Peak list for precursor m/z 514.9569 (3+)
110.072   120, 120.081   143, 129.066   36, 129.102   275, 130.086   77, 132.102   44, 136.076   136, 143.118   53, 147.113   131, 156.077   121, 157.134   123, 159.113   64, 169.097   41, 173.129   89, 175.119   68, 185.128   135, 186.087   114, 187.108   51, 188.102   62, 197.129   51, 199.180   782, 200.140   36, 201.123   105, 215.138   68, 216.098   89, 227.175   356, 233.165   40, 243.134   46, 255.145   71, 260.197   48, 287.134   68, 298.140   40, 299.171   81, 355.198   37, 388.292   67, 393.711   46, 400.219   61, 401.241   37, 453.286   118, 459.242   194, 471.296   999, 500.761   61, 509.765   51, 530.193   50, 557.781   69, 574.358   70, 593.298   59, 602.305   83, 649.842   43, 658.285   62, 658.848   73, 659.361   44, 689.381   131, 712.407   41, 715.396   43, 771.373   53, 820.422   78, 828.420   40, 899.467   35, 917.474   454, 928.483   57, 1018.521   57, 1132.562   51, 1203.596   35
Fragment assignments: 147.11 [y1 +K], 260.20 [y2 +I], 388.29 [y3 +K], 574.36 [y5 +AD], 689.38 [y6 +D], 820.42 [y7 +M], 917.47 [y8 +P], 459.24 [y8^2], 1018.52 [y9 +T], 509.77 [y9^2], 1132.56 [y10 +N], 1203.60 [y11 +A], 602.31 [y11^2], 658.85 [y12^2 +I], 715.40 [y13^2 +L], 227.18 [b2 +IL], 129.10 [y1-H2O], 130.09 [y1-NH3], 899.47 [y8-H2O], 500.76 [y9-H2O^2], 557.78 [y10-H2O^2], 593.30 [y11-H2O^2], 649.84 [y12-H2O^2], 199.18 [a2], 157.13 [internal IA-CO], 185.13 [internal IA], 186.09 [internal AN], 188.10 [internal NT-CO], 216.10 [internal NT], 287.13 [internal ANT], 299.17 [internal IAN], 400.22 [internal IANT], 530.19 [internal PMDAD], 658.29 [internal PMDADK]
Candidate: ILIANTPMDADKIK
Probability: 0.99
Mods: none; Formula: C68H119N17O21S; Calculated monoisotopic mass: 1541.8487 Da; Error: +0.1 ppm; Intensity explained: 59%; Bond coverage: 12 of 13; Order not fixed by the main ion series: A10-D11

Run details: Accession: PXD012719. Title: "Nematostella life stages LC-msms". Species of origin: Nematostella vectensis. Protease for the digest: trypsin. Mass spectrometer Q Exactive, fragmentation HCD.